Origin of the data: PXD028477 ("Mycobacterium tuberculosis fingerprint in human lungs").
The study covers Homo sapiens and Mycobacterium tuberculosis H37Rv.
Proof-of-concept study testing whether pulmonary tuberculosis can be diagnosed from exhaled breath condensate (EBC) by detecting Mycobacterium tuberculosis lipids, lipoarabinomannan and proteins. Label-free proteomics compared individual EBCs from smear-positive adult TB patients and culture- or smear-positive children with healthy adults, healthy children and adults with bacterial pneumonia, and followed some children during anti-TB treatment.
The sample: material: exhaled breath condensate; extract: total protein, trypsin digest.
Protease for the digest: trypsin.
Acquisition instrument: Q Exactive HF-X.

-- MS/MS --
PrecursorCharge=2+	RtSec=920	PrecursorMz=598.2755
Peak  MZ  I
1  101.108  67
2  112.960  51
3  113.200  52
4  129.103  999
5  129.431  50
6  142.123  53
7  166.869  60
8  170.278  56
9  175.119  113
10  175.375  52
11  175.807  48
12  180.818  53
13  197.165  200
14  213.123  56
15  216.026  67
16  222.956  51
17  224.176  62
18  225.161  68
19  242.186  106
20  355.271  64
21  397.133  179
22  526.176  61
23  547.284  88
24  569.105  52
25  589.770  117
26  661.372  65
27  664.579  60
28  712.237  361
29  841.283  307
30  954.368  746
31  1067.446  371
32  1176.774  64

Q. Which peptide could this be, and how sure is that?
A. KLLEGEEC(+119.00)R 0.90

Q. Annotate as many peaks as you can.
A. 101.108 a1; 175.119 y1; 224.176 b2-H2O; 225.161 b2-NH3; 242.186 b2; 355.271 b3; 397.133 y2; 526.176 y3; 712.237 y5; 841.283 y6; 954.368 y7; 1067.446 y8

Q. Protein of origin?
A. Keratin, type II cytoskeletal 73 (KRT73, Q86Y46, Homo sapiens), residues 436 to 444 (shared; other genes: 9).

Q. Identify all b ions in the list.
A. b2 and b3.

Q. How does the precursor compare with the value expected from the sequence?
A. The computed m/z is 598.2759; the error is therefore -0.7 ppm.